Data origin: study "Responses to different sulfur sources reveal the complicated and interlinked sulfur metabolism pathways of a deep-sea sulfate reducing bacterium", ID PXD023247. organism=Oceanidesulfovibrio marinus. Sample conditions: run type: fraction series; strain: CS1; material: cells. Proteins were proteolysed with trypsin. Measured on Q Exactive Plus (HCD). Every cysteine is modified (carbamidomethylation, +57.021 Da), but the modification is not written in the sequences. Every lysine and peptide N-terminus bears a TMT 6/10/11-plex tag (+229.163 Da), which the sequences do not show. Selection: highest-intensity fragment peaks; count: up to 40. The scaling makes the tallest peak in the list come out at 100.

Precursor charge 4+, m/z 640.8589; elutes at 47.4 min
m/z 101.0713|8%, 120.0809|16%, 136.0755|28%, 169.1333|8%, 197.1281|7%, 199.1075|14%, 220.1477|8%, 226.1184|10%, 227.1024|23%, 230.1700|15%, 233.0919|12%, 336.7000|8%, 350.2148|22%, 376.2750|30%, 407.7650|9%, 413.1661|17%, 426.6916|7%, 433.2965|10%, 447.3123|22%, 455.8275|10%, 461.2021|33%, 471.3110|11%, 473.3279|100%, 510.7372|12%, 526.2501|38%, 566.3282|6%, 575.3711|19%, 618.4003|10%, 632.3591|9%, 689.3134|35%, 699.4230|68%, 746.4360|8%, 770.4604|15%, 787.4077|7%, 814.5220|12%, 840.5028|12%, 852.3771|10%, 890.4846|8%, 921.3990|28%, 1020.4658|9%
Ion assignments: y1 +K 376.2750; y2 +A 447.3123; y3 +Q 575.3711; b6 890.4846; immonium Q 101.0713; intact tag 230.1700
Match: LM[Oxidation]VTAEAQQENIIEAVQAK
Posterior probability: 60%
Observed mass: 2559.406 Da